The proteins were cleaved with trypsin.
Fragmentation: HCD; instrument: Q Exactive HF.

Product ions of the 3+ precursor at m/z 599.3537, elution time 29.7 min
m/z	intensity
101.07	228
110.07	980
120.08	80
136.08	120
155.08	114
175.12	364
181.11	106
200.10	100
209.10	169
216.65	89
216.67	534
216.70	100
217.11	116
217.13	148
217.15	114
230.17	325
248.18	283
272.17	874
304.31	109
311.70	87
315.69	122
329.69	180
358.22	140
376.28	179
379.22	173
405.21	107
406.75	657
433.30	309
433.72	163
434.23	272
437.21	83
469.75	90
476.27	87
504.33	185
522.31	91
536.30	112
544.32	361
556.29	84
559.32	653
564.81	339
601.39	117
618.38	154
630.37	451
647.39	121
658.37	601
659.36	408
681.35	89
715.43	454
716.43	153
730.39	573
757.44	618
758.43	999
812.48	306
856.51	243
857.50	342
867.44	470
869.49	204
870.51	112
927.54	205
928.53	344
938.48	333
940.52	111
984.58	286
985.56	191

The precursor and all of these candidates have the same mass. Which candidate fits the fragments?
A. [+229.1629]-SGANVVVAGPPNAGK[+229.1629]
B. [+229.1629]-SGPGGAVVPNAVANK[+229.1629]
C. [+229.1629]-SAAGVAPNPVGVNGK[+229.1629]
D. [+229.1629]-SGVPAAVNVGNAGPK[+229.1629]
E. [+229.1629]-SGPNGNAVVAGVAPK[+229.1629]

A, [+229.1629]-SGANVVVAGPPNAGK[+229.1629].

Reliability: confident, 98%
Peak labels: 376.28 y1; 433.30 y2; 217.15 y2²⁺; 504.33 y3; 618.38 y4; 715.43 y5; 358.22 y5²⁺; 812.48 y6; 406.75 y6²⁺; 869.49 y7; 940.52 y8; 658.37 b5; 757.44 b6; 856.51 b7; 927.54 b8; 984.58 b9; 437.21 int PPNAG; 230.17 whole tag